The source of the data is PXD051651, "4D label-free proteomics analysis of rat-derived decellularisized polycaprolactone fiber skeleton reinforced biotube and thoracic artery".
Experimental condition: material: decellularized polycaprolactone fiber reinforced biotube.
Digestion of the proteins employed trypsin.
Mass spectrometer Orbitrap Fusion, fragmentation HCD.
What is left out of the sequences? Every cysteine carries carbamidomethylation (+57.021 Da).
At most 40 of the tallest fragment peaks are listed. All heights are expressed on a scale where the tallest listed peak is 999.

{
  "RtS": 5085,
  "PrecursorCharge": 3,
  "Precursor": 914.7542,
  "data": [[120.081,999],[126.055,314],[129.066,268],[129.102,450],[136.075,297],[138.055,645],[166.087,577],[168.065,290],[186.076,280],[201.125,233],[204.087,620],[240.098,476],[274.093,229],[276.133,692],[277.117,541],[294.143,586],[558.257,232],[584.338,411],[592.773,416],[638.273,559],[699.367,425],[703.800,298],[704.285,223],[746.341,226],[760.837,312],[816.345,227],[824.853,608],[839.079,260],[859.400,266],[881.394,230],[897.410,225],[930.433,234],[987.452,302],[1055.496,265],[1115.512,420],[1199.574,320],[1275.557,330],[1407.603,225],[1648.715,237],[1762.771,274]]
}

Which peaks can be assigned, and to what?
166.087 is y1; 294.143 is y2; 584.338 is b5; 699.367 is b6; 859.400 is b7; 987.452 is b8; 1115.512 is b9; 558.257 is b9²⁺; 1275.557 is b10; 638.273 is b10²⁺; 703.800 is b11²⁺; 1648.715 is b13; 824.853 is b13²⁺; 881.394 is b14²⁺; 276.133 is y2-H2O; 277.117 is y2-NH3; 120.081 is b2-H2O²⁺; 816.345 is b13-NH3²⁺; 129.066 is internal AG

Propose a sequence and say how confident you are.
KQVEVDCQQCMLEILDTAGTEQF (confidence 0.99)

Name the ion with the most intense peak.
Ion b2-H2O²⁺ is the peak at m/z 120.081: the first 2 residues (KQ), charge 2+ after loss of water.

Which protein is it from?
Ras-related protein Rap-1A (Rap1a, P62836), residues 42 to 64 (other genes whose proteins hold it: 1).

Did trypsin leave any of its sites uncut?
Missed cleavages: 1; C-terminal to K1.

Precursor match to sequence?
m/z (calc) = 914.7522; error = +2.2 ppm.